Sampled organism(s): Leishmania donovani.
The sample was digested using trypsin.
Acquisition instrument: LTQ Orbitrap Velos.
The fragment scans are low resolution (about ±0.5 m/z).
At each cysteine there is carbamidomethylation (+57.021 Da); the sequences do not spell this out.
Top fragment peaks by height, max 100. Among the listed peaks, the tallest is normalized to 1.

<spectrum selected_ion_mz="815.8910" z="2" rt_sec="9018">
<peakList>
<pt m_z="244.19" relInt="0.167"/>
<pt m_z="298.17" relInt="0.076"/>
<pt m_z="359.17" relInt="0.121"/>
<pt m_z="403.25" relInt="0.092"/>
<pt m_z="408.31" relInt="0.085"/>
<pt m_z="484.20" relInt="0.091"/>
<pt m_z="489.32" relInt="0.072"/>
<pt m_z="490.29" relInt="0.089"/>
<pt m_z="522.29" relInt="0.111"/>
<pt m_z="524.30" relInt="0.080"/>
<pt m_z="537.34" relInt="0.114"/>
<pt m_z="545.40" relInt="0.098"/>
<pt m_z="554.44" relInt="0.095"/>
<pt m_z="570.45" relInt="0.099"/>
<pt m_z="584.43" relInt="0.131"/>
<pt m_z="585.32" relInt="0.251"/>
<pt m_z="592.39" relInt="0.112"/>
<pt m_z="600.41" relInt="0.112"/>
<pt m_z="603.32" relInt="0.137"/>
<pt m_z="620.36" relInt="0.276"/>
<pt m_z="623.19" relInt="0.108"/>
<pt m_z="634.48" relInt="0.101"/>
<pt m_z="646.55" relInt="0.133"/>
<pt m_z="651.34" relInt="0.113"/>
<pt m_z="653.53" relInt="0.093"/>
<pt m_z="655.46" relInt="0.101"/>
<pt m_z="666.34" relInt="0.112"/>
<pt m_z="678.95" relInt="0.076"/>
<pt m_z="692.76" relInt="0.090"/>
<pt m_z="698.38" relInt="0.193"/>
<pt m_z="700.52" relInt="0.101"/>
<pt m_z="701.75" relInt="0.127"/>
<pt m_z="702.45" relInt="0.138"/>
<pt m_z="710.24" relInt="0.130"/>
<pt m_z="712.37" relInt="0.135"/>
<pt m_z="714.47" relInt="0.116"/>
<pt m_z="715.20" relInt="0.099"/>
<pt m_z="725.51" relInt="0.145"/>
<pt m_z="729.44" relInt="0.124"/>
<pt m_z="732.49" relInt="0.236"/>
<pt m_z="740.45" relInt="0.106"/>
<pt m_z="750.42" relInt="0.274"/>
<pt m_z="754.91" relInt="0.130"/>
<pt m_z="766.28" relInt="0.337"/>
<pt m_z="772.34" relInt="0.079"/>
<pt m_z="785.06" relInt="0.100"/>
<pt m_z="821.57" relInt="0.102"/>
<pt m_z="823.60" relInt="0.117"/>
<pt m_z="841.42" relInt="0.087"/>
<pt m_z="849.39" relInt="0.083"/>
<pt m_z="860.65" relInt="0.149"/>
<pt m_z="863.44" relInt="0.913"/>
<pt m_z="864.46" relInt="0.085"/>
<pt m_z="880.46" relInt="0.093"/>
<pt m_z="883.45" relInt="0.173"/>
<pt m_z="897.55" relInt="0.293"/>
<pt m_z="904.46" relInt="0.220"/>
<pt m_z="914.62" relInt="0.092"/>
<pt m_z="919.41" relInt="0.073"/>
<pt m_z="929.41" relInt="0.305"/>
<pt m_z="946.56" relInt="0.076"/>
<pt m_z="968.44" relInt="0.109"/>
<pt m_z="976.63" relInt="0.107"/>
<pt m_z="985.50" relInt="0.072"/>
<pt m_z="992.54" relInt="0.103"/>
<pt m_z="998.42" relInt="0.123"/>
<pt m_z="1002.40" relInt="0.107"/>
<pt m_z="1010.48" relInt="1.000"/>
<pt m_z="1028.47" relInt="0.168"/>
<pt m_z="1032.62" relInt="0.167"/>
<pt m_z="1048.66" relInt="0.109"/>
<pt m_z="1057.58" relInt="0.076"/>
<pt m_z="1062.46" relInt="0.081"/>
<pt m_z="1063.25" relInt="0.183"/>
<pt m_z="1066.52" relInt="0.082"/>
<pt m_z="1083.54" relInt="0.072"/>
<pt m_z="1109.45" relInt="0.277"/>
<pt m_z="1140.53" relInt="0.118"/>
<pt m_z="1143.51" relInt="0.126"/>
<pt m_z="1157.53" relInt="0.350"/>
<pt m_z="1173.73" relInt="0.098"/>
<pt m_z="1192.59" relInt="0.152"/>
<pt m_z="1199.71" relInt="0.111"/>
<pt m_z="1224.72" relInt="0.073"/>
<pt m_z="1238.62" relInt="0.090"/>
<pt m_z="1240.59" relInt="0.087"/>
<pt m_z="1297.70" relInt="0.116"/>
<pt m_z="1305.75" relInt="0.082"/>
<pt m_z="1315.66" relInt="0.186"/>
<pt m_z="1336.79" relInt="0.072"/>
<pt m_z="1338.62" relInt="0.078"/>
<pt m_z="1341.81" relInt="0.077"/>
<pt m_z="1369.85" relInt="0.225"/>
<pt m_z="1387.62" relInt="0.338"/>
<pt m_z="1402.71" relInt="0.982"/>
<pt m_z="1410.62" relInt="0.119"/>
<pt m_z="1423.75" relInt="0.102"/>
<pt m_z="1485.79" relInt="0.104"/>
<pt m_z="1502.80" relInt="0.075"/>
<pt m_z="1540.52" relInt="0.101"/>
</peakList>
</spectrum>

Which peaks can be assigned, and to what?
244.19 [y2 +PK], 359.17 [y3 +D], 522.29 [y4 +Y], 766.28 [y6 +ED], 863.44 [y7 +P], 1010.48 [y8 +F], 1157.53 [y9 +F], 1315.66 [y11 +GT], 1109.45 [b10], 1387.62 [b12 +YD], 1140.53 [y9-NH3], 1240.59 [y10-H2O], 1410.62 [y12-H2O], 298.17 [b3-H2O], 603.32 [b6-H2O], 750.42 [b7-H2O], 740.45 [a7], 864.46 [y7 iso1]

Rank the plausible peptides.
TTLGTFFPEDYDPK
Posterior probability: 99%
Could also be: none

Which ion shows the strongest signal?
Peak m/z 1010.48 -> y8: the last 8 residues (FPEDYDPK), charge 1+.